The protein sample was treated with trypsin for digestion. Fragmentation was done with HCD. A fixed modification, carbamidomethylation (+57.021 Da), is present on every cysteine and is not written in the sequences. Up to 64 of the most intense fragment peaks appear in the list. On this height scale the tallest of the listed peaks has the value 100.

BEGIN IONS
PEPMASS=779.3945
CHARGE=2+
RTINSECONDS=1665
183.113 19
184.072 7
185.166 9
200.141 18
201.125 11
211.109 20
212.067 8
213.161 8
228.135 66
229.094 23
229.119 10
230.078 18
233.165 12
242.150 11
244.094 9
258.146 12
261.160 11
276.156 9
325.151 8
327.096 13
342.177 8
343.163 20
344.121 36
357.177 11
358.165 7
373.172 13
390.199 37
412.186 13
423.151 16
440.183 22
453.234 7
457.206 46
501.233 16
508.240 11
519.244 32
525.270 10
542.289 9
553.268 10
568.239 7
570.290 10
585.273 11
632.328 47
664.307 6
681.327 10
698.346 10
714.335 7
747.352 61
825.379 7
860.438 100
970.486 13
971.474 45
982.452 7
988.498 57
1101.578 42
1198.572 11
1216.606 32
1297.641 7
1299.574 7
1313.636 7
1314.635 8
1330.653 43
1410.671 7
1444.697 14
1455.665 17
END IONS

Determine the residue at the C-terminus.
K, lysine.

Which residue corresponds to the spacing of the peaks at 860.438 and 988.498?
The step is 128.060; glutamine (Q) has residue mass 128.059 and matches it.

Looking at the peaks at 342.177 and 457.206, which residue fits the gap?
Delta = 115.029; match: aspartate (D) (residue mass 115.027).

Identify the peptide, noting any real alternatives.
INNDLQLDLENEK
Probability: 99%

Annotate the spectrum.
276.156 y2, 390.199 y3, 519.244 y4, 632.328 y5, 747.352 y6, 860.438 y7, 988.498 y8, 1101.578 y9, 1216.606 y10, 1330.653 y11, 1444.697 y12, 228.135 b2, 342.177 b3, 457.206 b4, 570.290 b5, 698.346 b6, 258.146 y2-18, 373.172 y3-17, 501.233 y4-18, 970.486 y8-18, 971.474 y8-17, 542.289 y9-18(2+), 1313.636 y11-17, 714.335 y12-17(2+), 211.109 b2-17, 325.151 b3-17, 440.183 b4-17, 553.268 b5-17, 681.327 b6-17, 200.141 a2, 201.125 int. DL-28, 229.094 int. NN, 229.119 int. DL, 230.078 int. ND, 242.150 int. LQ, 244.094 int. EN, 343.163 int. NDL, 344.121 int. NND, 357.177 int. DLQ, 1314.635 y11-17 isotope

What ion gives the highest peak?
Ion y7 is the peak at m/z 860.438: the last 7 residues (LDLENEK), charge 1+.

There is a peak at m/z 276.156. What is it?
The peak at m/z 276.156 is assigned to y2, which represents the last 2 residues (EK), charge 1+.

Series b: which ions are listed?
b2, b3, b4, b5 and b6.